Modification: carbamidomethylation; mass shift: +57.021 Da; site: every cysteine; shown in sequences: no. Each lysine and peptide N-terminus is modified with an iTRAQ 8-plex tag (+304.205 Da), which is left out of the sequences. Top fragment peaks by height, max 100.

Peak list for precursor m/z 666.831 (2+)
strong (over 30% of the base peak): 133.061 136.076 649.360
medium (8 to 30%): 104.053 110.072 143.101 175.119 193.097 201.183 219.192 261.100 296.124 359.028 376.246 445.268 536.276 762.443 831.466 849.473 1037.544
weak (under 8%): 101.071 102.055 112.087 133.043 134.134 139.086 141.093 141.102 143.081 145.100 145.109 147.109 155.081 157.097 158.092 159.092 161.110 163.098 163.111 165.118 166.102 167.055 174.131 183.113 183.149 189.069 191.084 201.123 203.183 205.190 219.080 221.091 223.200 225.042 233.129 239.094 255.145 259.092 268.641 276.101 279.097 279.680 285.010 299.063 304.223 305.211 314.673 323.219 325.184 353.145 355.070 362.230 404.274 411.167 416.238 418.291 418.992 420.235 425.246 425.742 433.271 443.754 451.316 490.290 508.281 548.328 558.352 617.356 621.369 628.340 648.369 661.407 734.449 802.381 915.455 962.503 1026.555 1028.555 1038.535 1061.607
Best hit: ACLISMGYN
Est. probability: 99%
PTMs: only the fixed ones
Molecular formula: C50[13C]7H93N14[15N]O17S2
Matched intensity: 55%
Bonds covered: 8 of 8
Neutral mass: 1331.647 Da
Termini: one end was not made by the enzyme
Stretches of unproven order: none
Fragment assignments: 133.061 is y1, 296.124 is y2, 353.145 is y3, 376.246 is b1, 536.276 is b2, 649.360 is b3, 762.443 is b4, 849.473 is b5, 1037.544 is b7, 279.097 is y2-NH3, 831.466 is b5-H2O, 962.503 is b6-H2O, 508.281 is a2, 621.369 is a3, 734.449 is a4, 183.113 is IS-H2O internal, 189.069 is MG internal, 191.084 is SM-CO internal, 193.097 is GY-CO internal, 201.123 is IS internal, 219.080 is SM internal, 221.091 is GY internal, 276.101 is SMG internal, 104.053 is imm M, 133.043 is imm C(cam), 136.076 is imm Y, 305.211 is intact tag

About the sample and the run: The enzyme used for digestion was trypsin. Acquired on Q Exactive.